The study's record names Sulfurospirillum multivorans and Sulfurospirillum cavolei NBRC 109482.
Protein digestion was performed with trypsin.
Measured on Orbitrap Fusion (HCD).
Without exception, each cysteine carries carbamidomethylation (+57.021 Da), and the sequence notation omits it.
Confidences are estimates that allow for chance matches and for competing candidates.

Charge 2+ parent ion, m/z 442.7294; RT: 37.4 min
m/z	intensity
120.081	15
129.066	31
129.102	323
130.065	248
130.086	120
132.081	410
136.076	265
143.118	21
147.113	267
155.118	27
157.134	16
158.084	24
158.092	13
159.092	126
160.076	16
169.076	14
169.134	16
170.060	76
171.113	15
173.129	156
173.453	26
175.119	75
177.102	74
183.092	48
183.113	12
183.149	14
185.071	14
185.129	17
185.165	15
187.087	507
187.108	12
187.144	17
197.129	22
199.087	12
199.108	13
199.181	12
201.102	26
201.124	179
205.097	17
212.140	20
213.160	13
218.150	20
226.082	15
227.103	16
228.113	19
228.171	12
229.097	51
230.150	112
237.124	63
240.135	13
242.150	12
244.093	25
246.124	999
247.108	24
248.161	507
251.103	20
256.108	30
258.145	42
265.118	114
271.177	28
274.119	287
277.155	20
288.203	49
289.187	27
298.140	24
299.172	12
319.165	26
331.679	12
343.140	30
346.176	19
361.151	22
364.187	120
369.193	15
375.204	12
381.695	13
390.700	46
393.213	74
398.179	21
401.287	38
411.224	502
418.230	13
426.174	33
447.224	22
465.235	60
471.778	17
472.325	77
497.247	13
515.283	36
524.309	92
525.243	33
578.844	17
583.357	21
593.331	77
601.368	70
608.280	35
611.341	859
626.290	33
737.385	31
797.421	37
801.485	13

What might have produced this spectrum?
SWSIYTK
ID confidence: high

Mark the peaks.
129.102: y1-H2O
130.086: y1-NH3
136.076: imm Y
147.113: y1
159.092: imm W
173.129: SI-CO internal
183.113: SI-H2O internal
201.124: SI internal
230.150: y2-H2O
237.124: YT-CO internal
246.124: a2
247.108: YT-H2O internal
248.161: y2
256.108: b2-H2O
265.118: YT internal
274.119: b2
277.155: IY internal
343.140: b3-H2O
346.176: SIY-H2O internal
361.151: b3
364.187: SIY internal
390.700: y6-NH3++
393.213: y3-H2O
411.224: y3
465.235: SIYT internal
524.309: y4
593.331: y5-H2O
611.341: y5
797.421: y6

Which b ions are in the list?
b2 and b3.

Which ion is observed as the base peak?
The ion at m/z 246.124 is a2, corresponding to the first 2 residues (SW), charge 1+, minus CO.

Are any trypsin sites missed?
None present.

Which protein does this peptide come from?
Uncharacterized protein (SMUL_1487, A0AA86E2H6, Sulfurospirillum multivorans), residues 89 to 95.